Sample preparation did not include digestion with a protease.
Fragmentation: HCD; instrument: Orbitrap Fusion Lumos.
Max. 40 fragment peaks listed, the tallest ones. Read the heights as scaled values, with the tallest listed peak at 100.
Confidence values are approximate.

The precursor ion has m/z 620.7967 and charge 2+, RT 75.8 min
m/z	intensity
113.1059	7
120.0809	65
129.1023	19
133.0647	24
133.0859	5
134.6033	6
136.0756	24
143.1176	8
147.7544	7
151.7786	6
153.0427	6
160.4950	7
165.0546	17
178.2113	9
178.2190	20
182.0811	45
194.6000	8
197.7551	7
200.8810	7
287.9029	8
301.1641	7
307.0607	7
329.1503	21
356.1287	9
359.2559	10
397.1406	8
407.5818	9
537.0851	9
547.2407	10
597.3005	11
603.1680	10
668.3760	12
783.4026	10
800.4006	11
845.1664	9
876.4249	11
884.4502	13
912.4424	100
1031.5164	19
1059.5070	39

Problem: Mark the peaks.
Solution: {"y1 +Y": 182.0811, "y2 +F": 329.1503, "y6": 800.4006, "b5": 597.3005, "b7 +VS": 783.4026, "b8 +E": 912.4424, "b9 +F": 1059.5070, "a8": 884.4502, "a9": 1031.5164, "imm(F)": 120.0809, "imm(Y)": 136.0756}

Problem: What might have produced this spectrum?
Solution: [Gln->pyro-Glu]-QLDTRVSEFY
Confidence in the match: confident
Alternatives: none

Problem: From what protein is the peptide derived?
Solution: Probable bifunctional dTTP/UTP pyrophosphatase/methyltransferase protein (ASMTL, O95671), residues 136 to 145.